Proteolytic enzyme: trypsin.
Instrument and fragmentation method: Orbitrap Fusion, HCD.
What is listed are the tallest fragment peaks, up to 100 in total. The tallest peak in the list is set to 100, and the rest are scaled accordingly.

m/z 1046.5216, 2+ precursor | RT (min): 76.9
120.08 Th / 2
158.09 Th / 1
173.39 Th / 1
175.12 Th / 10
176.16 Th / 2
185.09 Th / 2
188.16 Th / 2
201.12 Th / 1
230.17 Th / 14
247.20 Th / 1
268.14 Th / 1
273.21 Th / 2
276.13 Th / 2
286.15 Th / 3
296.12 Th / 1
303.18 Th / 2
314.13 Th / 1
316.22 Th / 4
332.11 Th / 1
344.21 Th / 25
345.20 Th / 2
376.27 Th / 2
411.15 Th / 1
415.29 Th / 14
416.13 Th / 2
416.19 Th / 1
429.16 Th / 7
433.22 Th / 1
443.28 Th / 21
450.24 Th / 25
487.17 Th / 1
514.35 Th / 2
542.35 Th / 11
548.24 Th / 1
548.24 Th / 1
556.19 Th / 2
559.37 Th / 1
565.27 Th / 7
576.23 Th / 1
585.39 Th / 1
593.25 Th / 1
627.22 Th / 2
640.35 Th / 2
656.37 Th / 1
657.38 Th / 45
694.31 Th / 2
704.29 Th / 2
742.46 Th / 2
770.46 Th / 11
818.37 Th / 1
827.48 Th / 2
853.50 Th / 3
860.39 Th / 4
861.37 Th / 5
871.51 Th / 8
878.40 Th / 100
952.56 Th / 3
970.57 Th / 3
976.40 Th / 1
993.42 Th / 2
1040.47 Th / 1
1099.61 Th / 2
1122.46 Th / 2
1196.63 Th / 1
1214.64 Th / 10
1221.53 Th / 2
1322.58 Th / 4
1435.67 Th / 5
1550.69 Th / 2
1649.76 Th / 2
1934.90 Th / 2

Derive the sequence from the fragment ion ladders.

Precursor at m/z 1046.5216 and 2+, hence neutral mass 2091.029 Da.

The y ladder begins at 19.018 (water plus a proton) and is read from the C-terminus:
y1 175.12: +156.10 = R
y2 303.18: +128.06 = Q
y3 450.24: +147.06 = F
y4 565.27: +115.03 = D
y5 694.31: +129.04 = E
y7 878.40: +184.09 = tentatively P + S, order unknown
y8 993.42: +115.02 = D
y9 1122.46: +129.04 = E
y10 1221.53: +99.07 = V
y11 1322.58: +101.05 = T
y12 1435.67: +113.09 = L/I
y13 1550.69: +115.02 = D
y14 1649.76: +99.07 = V
From: last y ion; to: whole peptide (MH+); difference: 442.28 = tentatively G + R, or N + V, after taking off the terminal +229.16, order unknown

For the b series, read from the N-terminus and start from a proton (1.007):
b1 344.21: +343.20 = N with the terminal +229.16
b2 443.28: +99.07 = V
b3 542.35: +99.07 = V
b4 657.38: +115.03 = D
b5 770.46: +113.08 = L/I
b6 871.51: +101.05 = T
b7 970.57: +99.06 = V
b8 1099.61: +129.04 = E
b9 1214.64: +115.03 = D

Result: (tmt)-NVVDLTVED[184.09 Da]EDFQR, incomplete where a mass is shown. Each L may be isoleucine.

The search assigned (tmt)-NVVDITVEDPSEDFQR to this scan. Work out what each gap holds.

PS weighs 184.085, for the gap of 184.09.
Whole peptide: calculated 2091.032 Da, measured 2091.029.

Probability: 99%
Explained peaks: 120.08 = immonium F, 158.09 = y1-NH3, 175.12 = y1, 185.09 = internal-PS, 201.12 = internal-TV, 230.17 = cleaved tag, 276.13 = internal-FQ, 286.15 = y2-NH3, 296.12 = internal-PSE-H2O, 303.18 = y2, 314.13 = internal-PSE, 316.22 = a1, 332.11 = internal-SED, 344.21 = b1, 415.29 = a2, 429.16 = internal-EDPS, 433.22 = y3-NH3, 443.28 = b2, 450.24 = y3, 514.35 = a3, 542.35 = b3, 548.24 = y4-NH3, 565.27 = y4, 576.23 = internal-PSEDF, 640.35 = b4-NH3, 657.38 = b4, 694.31 = y5, 704.29 = internal-PSEDFQ, 742.46 = a5, 770.46 = b5, 853.50 = b6-H2O, 860.39 = y7-H2O, 861.37 = y7-NH3, 871.51 = b6, 878.40 = y7, 952.56 = b7-H2O, 970.57 = b7, 976.40 = y8-NH3, 993.42 = y8, 1099.61 = b8, 1122.46 = y9, 1196.63 = b9-H2O, 1214.64 = b9, 1221.53 = y10, 1322.58 = y11, 1435.67 = y12, 1550.69 = y13, 1649.76 = y14